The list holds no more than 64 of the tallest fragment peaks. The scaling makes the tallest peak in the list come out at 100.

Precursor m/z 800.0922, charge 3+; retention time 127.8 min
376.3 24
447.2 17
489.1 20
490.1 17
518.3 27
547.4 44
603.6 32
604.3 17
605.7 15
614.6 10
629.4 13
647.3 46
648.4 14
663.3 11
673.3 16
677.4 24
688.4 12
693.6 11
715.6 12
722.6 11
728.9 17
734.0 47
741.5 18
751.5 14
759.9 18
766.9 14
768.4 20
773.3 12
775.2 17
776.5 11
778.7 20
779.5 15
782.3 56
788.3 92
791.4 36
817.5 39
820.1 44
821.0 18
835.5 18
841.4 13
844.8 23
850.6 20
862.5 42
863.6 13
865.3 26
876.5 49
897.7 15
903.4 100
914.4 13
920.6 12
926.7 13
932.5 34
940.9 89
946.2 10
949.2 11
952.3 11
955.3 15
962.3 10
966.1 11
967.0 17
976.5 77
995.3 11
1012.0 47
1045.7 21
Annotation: y1 +K(+229.16) at 376.3; y2 +A at 447.2; y3 +A at 518.3; y4 +E at 647.3; y6 +GL at 817.5; y7 +D at 932.5; y8 +L at 1045.7; b4 at 673.3; b5 +D at 788.3; b8 2+ +PAH at 547.4; b9 2+ +L at 603.6; b10 2+ +F at 677.4; b11 2+ +L at 734.0; b12 2+ +D at 791.4; b13 2+ +G at 820.1; b14 2+ +L at 876.5; b15 2+ +E at 940.9; b16 2+ +A at 976.5; b17 2+ +A at 1012.0; y4-H2O at 629.4; y4 isotope at 648.4
Suggested sequence: (+229.16)-QEADDPAHLFLDGLEAAK(+229.16), 99%
Mods: a TMT 6/10/11-plex tag on the N-terminus and a TMT 6/10/11-plex tag on K18
Molecular formula: C101[13C]8H170N24[15N]2O34
Error: -1.4 ppm
Intensity explained: 51%
Cleavages seen: 12 of 17
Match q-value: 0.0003
Protein match: Isoform 2 of Zinc finger protein 462 (ZNF462, Q96JM2-2)
Order taken from the database: Q1-D4, P6-H8

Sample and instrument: The sample was obtained from Homo sapiens. Digestion of the proteins employed trypsin. MS/MS on Orbitrap Fusion Lumos, fragmentation by CID. The fragment scans are low resolution (about ±0.5 m/z).